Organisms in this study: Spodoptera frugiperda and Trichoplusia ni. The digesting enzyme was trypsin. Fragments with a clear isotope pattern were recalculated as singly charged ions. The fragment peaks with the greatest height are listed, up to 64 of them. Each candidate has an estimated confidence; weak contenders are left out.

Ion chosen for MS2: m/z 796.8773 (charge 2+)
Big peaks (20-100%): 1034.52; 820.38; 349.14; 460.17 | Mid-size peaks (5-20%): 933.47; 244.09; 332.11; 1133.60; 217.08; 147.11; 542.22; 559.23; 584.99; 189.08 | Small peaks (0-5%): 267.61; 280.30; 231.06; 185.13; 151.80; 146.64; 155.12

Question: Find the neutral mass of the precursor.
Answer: With 1.00728 as the proton mass, (m/z − 1.00728) × 2 = 1591.740 Da.

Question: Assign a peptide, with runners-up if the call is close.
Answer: TDDQVTIEC[Carbamidomethyl]AEAIK (confidence 99%)

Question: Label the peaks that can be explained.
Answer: {"y1": 147.11, "y7": 820.38, "y8": 933.47, "y9": 1034.52, "y10": 1133.60, "b2": 217.08, "b3": 332.11, "b4": 460.17, "b5": 559.23, "b5-NH3": 542.22, "a2": 189.08, "AI internal": 185.13, "DD internal": 231.06, "DQ internal": 244.09}

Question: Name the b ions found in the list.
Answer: b2, b3, b4 and b5.

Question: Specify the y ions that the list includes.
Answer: y1, y7, y8, y9 and y10.

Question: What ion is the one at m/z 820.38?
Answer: Ion: y7. m/z: 820.38. Corresponds to the last 7 residues (ECAEAIK), charge 1+.